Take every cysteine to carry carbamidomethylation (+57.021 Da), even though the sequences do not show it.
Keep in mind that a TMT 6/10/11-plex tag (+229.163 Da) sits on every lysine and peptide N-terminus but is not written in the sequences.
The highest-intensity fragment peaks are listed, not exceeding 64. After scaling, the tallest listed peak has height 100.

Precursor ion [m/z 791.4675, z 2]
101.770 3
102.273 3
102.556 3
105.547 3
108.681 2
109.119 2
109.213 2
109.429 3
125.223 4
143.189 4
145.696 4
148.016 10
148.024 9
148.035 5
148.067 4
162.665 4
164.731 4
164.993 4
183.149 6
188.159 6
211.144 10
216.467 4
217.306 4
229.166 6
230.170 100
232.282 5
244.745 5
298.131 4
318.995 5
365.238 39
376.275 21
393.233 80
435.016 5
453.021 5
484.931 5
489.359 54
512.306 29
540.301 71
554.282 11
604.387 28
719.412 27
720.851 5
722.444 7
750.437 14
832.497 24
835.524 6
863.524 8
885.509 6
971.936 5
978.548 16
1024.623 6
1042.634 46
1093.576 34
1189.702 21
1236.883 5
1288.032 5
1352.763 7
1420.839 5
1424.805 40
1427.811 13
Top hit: YFPIIDDLK (prob. 99%)
Formula: C71[13C]8H122N12[15N]2O19; Calculated mass: 1580.9220 Da; Precursor mass error: -1.0 ppm; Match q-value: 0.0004; Protein match: Keratin, type I cytoskeletal 25 (Krt25, Q8VCW2); Location: 129-137; Taxon: Mus musculus; Neutral mass: 1580.920 Da; Order not fixed by the main ion series: P3-I4
What each peak is: 230.170: tag ion | 393.233: b(1) | 540.301: b(2) | 489.359: y(2) | 1042.634: y(7) | 365.238: a(1) | 1093.576: b(7) | 512.306: a(2) | 604.387: y(3) | 719.412: y(4) | 832.497: y(5) | 376.275: y(1) | 1189.702: y(8) | 978.548: b(6) | 750.437: b(4) | 554.282: internal-PIIDD | 211.144: internal-PI | 863.524: b(5) | 722.444: a(4) | 183.149: internal-PI-CO | 1024.623: y(7)-H2O | 835.524: a(5)

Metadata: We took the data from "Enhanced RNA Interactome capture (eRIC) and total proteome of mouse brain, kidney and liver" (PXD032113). The sample originates from Mus musculus. Proteins were digested with trypsin. Spectra from Orbitrap Fusion Lumos.